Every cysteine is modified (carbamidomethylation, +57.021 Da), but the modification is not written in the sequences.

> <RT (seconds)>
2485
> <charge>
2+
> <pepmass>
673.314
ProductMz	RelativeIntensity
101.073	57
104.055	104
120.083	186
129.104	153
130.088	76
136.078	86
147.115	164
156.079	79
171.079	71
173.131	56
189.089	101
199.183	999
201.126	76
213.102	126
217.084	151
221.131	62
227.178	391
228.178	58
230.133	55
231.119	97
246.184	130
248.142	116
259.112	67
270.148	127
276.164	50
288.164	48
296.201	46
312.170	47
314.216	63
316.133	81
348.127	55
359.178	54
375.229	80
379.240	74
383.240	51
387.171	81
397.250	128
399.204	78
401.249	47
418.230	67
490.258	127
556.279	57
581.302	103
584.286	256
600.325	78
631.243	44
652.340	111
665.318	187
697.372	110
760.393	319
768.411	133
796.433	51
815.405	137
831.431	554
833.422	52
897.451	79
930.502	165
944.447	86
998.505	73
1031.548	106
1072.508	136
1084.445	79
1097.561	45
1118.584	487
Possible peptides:
* TDMTEAIGQSVGH (0.99)
Formula: C54H88N16O22S | Calculated monoisotopic mass: 1344.5980 Da | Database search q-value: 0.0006 | Neutral mass: 1344.613 Da | Peptide ends: one end was not made by the enzyme | Stretches of unproven order: T1-D2, G8-Q9
Matched peaks: 156.079 y1, 213.102 y2, 312.170 y3, 399.204 y4, 584.286 y6, 697.372 y7, 768.411 y8, 897.451 y9, 998.505 y10, 217.084 b2, 348.127 b3, 631.243 b6-H2O, 189.089 a2, 101.073 Imm-Q, 104.055 Imm-M

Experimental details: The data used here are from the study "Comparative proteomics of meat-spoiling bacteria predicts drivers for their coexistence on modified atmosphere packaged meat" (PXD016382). Sample conditions: material: bacterial cells; medium: meat simulation medium; time: exponential growth phase. The digest was prepared with trypsin. Measured on Q Exactive HF-X (HCD).